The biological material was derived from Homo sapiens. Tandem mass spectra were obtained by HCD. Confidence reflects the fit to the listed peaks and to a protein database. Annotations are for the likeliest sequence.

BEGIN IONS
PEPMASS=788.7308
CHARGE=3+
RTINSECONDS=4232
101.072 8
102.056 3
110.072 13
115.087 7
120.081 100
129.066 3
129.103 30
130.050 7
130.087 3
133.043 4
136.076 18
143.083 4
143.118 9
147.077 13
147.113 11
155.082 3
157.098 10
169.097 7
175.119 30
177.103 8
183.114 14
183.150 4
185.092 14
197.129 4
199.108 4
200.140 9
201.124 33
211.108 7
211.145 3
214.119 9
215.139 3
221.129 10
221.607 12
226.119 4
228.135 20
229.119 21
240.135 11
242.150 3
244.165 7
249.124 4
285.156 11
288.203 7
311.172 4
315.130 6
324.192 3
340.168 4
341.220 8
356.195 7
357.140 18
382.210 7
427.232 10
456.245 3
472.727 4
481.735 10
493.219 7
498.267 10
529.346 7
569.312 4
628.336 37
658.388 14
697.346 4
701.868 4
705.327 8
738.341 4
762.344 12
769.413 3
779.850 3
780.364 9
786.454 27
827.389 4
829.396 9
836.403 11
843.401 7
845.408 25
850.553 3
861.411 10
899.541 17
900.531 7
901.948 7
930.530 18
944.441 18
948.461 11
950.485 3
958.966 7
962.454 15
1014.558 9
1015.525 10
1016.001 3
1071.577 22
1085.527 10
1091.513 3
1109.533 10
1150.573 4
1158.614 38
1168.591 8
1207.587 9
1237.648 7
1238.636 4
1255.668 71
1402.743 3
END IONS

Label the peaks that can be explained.
120.081: imm F; 1255.668: y11; 1158.614: y10; 628.336: y11 2+; 201.124: VT internal; 129.103: GV-CO internal; 175.119: y1; 786.454: y6; 1071.577: y9; 229.119: DI internal; 357.140: PSGD internal; 944.441: b9-H2O; 899.541: y7; 962.454: b9; 183.114: VT-H2O internal; 185.092: PS internal; 658.388: y5; 762.344: b7; 285.156: QGV internal; 157.098: GV internal; 221.129: TF-CO internal; 861.411: b8; 481.735: b9 2+; 1109.533: b10; 1014.558: y8; 101.072: imm Q; 705.327: b6; 529.346: y4; 288.203: y2; 843.401: b8-H2O; 1237.648: y11-H2O; 315.130: EQG internal; 249.124: TF internal; 1238.636: y11-NH3; 472.727: b9-H2O 2+; 701.868: y12 2+; 102.056: imm E; 242.150: IQ internal; 1091.513: b10-H2O; 769.413: y6-NH3; 950.485: y17-NH3 2+; 1402.743: y12

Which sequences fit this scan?
DGFKEQGVTFPSGDIQEQLIR
Probability: 99%

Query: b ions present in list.
b6, b7, b8, b9 and b10.

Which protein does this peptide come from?
Fatty acid synthase (FASN, P49327), residues 254 to 274.

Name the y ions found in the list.
y1, y2, y4, y5, y6, y7, y8, y9, y10, y11 and y12.